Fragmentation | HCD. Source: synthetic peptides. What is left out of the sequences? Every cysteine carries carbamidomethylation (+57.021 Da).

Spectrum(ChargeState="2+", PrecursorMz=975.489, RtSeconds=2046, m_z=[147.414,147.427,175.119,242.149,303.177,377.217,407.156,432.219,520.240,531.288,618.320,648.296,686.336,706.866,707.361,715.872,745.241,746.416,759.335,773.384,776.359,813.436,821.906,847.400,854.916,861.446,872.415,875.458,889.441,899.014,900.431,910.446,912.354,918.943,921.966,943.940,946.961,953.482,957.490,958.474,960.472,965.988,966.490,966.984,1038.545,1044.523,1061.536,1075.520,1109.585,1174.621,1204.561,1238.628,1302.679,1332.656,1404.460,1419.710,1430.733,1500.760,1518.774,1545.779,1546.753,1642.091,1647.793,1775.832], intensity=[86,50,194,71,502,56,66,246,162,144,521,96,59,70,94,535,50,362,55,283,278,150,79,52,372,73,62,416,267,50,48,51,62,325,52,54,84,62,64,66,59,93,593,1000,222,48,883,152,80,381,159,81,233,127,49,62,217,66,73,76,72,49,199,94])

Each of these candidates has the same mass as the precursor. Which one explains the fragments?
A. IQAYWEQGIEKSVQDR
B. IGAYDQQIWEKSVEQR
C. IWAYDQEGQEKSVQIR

Choose B, IGAYDQQIWEKSVEQR.

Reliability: high
Fragment annotation: 175.119 -> y1+, 303.177 -> y2+, 432.219 -> y3+, 531.288 -> y4+, 618.320 -> y5+, 746.416 -> y6+, 875.458 -> y7+, 1061.536 -> y8+, 1174.621 -> y9+, 1302.679 -> y10+, 1430.733 -> y11+, 715.872 -> y11++, 773.384 -> y12++, 854.916 -> y13++, 918.943 -> y15++, 242.149 -> b3+, 520.240 -> b5+, 648.296 -> b6+, 776.359 -> b7+, 889.441 -> b8+, 1075.520 -> b9+, 1204.561 -> b10+, 1332.656 -> b11+, 1647.793 -> b14+, 706.866 -> y11-H2O++, 707.361 -> y11-NH3++, 759.335 -> b7-NH3+, 872.415 -> b8-NH3+, 1500.760 -> b13-H2O+, 861.446 -> a8+, 966.490 -> p-H2O++, 407.156 -> int. YDQ, 966.984 -> p-H2O++ 13C